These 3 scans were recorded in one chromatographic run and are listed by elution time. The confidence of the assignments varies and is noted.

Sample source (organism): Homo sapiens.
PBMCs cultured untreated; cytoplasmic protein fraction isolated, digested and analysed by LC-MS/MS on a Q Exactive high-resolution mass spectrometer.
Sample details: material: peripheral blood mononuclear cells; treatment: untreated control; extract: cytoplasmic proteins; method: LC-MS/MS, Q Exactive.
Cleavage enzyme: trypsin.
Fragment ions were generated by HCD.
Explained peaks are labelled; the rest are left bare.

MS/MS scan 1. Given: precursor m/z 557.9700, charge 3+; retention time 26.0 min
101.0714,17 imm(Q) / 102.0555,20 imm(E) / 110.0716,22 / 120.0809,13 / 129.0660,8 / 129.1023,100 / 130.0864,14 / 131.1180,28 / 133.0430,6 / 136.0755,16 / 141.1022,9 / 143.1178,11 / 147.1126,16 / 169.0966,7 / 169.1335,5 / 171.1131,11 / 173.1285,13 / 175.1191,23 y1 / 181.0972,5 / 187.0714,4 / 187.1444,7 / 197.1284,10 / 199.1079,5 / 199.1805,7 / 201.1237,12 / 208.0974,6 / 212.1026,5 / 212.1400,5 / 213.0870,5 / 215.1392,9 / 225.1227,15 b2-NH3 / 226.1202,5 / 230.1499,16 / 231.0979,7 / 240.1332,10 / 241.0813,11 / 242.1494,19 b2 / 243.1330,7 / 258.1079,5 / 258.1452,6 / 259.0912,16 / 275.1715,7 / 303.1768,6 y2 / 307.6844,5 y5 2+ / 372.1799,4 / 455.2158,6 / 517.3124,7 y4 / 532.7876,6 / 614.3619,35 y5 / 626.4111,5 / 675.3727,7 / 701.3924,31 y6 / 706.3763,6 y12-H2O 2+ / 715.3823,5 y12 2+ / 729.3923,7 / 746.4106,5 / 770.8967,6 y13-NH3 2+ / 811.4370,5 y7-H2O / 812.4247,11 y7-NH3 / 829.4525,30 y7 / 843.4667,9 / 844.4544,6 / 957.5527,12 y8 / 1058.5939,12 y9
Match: LQEEITKQSPTLQR via the M+1 peak (uncertain, 45%); else LQ[+0.9840]EEITKQSPTLQR (uncertain, 45%)
Protein's organism: Homo sapiens

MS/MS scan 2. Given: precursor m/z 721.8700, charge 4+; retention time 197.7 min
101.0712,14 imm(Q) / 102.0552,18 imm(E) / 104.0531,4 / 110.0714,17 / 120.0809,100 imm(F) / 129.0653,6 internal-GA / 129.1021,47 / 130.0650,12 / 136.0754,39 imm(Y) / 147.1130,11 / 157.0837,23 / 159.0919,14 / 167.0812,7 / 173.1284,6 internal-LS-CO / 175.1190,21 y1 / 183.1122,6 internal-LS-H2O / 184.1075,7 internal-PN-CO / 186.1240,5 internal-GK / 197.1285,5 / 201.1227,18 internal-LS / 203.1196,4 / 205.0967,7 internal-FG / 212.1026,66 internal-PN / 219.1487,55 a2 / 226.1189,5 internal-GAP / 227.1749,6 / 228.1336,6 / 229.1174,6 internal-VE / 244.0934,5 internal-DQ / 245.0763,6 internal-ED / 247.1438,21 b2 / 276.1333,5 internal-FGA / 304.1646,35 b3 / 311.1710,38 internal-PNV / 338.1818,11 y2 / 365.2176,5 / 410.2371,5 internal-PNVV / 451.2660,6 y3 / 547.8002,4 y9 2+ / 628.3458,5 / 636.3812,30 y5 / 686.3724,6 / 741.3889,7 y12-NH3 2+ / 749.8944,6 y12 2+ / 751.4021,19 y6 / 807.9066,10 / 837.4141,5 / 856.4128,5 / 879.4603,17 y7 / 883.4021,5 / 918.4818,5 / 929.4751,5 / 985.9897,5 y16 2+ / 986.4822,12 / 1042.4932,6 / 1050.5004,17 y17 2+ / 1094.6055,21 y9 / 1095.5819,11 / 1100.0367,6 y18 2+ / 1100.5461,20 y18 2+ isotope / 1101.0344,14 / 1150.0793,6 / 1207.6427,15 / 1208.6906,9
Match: VFGAPNVVEDEIDQYLSKQDGKIYR via the M+1 peak (probable, 85%); else something unlisted (outside chance, 15%)
Chemical formula: C129H199N33O42; Share of listed intensity explained: 70%; Protein's organism: Homo sapiens

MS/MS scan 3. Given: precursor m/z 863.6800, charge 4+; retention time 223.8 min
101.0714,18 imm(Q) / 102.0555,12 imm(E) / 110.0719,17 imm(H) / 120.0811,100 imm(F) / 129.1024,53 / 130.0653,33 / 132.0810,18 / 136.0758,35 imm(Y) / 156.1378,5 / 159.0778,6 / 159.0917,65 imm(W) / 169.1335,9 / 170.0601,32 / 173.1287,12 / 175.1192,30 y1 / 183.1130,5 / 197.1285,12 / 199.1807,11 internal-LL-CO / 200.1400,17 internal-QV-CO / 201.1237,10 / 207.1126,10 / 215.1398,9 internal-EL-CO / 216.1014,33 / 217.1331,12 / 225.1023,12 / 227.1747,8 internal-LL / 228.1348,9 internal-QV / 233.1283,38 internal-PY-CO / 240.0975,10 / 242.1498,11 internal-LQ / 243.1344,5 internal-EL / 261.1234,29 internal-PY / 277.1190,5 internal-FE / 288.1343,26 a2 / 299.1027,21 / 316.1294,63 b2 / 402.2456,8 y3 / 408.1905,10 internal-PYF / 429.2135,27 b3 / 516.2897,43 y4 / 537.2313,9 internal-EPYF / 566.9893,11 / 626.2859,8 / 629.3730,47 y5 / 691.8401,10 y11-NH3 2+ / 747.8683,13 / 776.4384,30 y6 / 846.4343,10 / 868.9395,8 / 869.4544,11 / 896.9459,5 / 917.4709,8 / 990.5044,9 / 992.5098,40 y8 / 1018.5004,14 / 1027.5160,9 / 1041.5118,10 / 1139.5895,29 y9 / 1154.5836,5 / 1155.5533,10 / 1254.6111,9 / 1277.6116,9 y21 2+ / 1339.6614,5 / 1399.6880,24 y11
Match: WELLQQVDTSTRTHNLEPYFESFINNLR via the M+1 peak (outside chance, 30%); else WELLQ[+0.9840]QVDTSTRTHNLEPYFESFINNLR (outside chance, 25%); else WELLQQ[+0.9840]VDTSTRTHNLEPYFESFINNLR (outside chance, 25%); else WELLQQVDTSTRTHN[+0.9840]LEPYFESFINNLR (outside chance, 10%)
Protein's organism: Homo sapiens